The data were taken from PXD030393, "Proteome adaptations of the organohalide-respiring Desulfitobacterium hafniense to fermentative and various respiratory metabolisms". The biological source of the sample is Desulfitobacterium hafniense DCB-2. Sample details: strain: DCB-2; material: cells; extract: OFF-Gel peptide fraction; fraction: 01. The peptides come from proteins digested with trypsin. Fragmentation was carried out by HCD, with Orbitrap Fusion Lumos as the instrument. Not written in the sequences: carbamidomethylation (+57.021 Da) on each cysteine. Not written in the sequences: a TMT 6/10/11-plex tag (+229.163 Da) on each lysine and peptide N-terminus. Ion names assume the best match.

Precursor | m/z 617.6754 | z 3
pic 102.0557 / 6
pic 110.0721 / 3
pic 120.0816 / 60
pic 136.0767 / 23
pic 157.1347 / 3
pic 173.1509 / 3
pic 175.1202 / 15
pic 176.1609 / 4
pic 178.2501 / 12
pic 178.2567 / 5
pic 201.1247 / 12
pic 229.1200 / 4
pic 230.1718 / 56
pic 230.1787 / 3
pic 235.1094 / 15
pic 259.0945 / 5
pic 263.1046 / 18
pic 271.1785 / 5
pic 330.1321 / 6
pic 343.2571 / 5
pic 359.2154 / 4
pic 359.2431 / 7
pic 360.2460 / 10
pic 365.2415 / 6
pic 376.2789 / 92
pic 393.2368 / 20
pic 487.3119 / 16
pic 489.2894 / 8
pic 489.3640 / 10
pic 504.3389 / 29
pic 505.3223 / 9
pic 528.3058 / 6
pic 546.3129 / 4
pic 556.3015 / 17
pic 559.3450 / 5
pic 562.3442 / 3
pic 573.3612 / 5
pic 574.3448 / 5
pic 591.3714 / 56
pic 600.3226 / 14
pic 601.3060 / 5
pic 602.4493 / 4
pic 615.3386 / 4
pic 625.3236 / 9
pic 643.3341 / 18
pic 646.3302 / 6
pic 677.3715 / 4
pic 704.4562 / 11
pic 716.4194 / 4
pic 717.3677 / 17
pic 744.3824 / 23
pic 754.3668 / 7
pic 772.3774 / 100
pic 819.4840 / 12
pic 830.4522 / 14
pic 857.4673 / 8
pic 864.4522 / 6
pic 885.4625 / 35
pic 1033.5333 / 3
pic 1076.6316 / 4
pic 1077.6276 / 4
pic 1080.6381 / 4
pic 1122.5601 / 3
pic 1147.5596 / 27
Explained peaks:
376.2789	y1 +K
504.3389	y2 +Q
591.3714	y3 +S
704.4562	y4 +L
819.4840	y5 +D
393.2368	b1 +Y
556.3015	b2 +Y
643.3341	b3 +S
772.3774	b4 +E
885.4625	b5 +I
1147.5596	b7 +FD
487.3119	y2-NH3
573.3612	y3-H2O
574.3448	y3-NH3
625.3236	b3-H2O
754.3668	b4-H2O
365.2415	a1
528.3058	a2
615.3386	a3
744.3824	a4
857.4673	a5
201.1247	LS internal
229.1200	DL internal
235.1094	FD-CO internal
263.1046	FD internal
102.0557	imm E
120.0816	imm F
136.0767	imm Y
230.1718	cleaved tag
Leading candidate: YYSEIFDLSQK [0.99]
Elemental formula: C81[13C]8H133N15[15N]2O25; Monoisotopic mass: 1849.9868 Da; Precursor mass error: +9.5 ppm; Explained intensity: 76%; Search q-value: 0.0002; Protein: DUF1836 domain-containing protein (Dhaf_2901, B8FYK1)